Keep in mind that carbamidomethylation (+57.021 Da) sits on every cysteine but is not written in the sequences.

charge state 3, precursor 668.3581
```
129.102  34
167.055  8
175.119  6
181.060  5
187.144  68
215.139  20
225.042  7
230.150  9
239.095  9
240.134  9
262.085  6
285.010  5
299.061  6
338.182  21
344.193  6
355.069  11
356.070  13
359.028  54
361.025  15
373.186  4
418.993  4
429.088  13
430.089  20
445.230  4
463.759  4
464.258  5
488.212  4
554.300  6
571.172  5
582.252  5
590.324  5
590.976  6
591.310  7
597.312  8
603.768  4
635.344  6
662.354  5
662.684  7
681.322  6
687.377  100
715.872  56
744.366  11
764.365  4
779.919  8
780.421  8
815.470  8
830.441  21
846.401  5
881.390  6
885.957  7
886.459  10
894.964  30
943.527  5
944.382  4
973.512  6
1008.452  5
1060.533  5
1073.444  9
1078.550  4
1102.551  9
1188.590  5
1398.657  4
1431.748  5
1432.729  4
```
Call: TIETKPFQDQKPGTSGLR - 99%
Modified residues: none | Cleavages seen: 9 of 17 | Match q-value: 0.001 | Source protein: phosphoglucomutase (alpha-D-glucose-1,6-bisphosphate-dependent) (PGM2, A0A1D8PSA9) | Organism: Candida albicans | Observed mass: 2002.052 Da | Order not shown by the fragments: T1-I2, P6-D9, G13-L17
Labelled peaks: 175.119 = y1, 187.144 = a2, 215.139 = b2, 230.150 = TK internal, 344.193 = y7 2+, 373.186 = PFQ internal, 445.230 = b4, 463.759 = y9-NH3 2+, 464.258 = y9-NH3 2+ isotope, 488.212 = PFQD internal, 590.324 = y6, 662.354 = parent-H2O 3+, 662.684 = parent-NH3 3+, 687.377 = y7, 715.872 = y13 2+, 744.366 = PFQDQK internal, 779.919 = y14 2+, 780.421 = y14 2+ isotope, 815.470 = y8, 830.441 = y15 2+, 885.957 = y16-H2O 2+, 886.459 = y16-NH3 2+, 894.964 = y16 2+, 943.527 = y9, 1060.533 = b9, 1188.590 = b10

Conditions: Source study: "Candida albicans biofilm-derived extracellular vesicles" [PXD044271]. The sample comes from Candida albicans. The sample: strain: SC5314; material: biofilm-derived extracellular vesicles; medium: RPMI 1640 with HEPES; time: 48 h biofilm growth. Protease for the digest: trypsin. The peptides were measured on Q Exactive HF.